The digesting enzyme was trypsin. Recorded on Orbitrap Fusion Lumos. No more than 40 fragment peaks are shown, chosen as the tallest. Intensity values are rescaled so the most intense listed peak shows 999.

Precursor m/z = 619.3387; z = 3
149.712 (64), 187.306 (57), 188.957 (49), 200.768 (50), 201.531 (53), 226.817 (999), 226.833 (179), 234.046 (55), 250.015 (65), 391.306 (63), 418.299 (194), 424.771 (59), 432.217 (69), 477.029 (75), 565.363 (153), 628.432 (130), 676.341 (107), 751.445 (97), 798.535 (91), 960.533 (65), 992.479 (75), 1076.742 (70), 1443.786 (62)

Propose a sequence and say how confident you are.
[+304.2071]-LFWLSQTPFEQR, 99%

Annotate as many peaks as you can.
418.30 -> b1; 565.36 -> b2; 676.34 -> y5; 751.45 -> b3; 992.48 -> y8; 432.22 -> y3

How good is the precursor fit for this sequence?
The calculated m/z is 619.3390, so the error is -0.6 ppm.